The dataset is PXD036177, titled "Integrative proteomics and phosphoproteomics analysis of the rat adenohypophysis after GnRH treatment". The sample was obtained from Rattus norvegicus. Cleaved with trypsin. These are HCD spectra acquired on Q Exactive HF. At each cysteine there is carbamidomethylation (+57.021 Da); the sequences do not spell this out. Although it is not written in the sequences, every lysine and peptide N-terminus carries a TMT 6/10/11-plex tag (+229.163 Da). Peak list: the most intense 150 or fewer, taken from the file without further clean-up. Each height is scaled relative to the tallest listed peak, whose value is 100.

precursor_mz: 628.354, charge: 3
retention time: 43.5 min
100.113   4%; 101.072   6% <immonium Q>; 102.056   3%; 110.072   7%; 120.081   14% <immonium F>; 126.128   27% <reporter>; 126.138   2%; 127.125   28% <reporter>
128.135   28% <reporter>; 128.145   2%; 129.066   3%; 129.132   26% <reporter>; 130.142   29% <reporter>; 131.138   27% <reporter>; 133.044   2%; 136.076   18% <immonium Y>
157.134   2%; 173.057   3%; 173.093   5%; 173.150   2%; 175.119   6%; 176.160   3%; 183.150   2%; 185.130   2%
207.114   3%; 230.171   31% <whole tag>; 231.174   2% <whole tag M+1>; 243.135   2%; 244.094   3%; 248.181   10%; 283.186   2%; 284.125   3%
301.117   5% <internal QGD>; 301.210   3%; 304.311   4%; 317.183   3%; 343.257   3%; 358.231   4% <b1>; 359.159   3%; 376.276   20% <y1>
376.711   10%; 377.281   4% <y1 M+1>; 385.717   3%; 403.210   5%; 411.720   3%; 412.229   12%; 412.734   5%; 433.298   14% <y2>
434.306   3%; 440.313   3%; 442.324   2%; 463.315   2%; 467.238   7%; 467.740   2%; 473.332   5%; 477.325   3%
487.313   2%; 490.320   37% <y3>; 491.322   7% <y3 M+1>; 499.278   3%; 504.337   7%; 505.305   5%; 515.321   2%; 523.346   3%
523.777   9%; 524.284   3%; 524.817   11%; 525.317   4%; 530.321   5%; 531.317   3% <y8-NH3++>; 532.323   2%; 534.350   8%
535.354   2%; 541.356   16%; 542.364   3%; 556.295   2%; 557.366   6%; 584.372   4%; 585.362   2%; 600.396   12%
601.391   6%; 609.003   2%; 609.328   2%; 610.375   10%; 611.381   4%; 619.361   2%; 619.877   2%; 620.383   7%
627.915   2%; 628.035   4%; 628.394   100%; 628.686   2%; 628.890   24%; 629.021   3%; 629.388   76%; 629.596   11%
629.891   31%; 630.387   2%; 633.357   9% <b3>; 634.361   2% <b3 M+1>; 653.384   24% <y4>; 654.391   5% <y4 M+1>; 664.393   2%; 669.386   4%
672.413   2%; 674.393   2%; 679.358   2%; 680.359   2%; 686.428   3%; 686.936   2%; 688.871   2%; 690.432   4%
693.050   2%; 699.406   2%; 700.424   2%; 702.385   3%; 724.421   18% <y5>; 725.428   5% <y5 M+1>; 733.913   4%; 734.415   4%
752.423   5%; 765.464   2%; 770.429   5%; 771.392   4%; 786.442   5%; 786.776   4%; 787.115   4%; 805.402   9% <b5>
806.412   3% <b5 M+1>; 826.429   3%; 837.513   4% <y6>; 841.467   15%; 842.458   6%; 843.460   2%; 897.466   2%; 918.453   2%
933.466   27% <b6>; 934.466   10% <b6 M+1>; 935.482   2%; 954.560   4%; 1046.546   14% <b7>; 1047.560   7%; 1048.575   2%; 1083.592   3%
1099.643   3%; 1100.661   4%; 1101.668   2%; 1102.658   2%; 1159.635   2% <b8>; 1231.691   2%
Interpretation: QFQGDQLLAYGGK
Reliability: 99%
Mods: only the fixed ones; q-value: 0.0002; Order not shown by the fragments: F2-Q3, G4-D5